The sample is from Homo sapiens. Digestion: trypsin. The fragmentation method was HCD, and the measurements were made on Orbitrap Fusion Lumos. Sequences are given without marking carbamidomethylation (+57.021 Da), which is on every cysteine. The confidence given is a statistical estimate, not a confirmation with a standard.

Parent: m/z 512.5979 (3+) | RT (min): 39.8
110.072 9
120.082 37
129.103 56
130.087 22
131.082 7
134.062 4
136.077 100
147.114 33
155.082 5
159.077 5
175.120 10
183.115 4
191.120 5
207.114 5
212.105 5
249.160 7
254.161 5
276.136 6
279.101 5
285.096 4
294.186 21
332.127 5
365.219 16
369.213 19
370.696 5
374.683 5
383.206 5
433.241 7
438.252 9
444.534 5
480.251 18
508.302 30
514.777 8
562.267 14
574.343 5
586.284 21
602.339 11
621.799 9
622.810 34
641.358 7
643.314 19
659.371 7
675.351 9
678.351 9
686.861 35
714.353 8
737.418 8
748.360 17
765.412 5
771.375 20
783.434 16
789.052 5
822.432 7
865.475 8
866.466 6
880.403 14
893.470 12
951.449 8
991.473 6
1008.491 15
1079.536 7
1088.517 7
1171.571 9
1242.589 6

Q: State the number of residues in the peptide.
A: 13 residues long.

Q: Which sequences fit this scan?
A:
* YKRPGYGAYDAFK (99%)

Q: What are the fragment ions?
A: 136.077 = imm. Y, 129.103 = y1-H2O, 120.082 = imm. F, 686.861 = y12^2+, 622.810 = y11^2+, 147.114 = y1, 130.087 = y1-NH3, 294.186 = y2, 586.284 = b10^2+, 771.375 = y7, 643.314 = y5, 480.251 = y4, 365.219 = y3, 893.470 = b8, 602.339 = b5, 678.351 = y12-NH3^2+, 1171.571 = b10, 621.799 = b11^2+, 737.418 = a6, 714.353 = y6, 865.475 = a8, 822.432 = b7, 1088.517 = y10, 1242.589 = b11, 991.473 = y9, 765.412 = b6, 254.161 = internal RP, 155.082 = internal PG, 383.206 = b6^2+, 279.101 = internal YD, 183.115 = y3^2+

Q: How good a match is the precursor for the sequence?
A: Error +9.8 ppm vs. calculated m/z 512.5929.

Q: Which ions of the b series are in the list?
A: b5, b6, b7, b8, b10 and b11.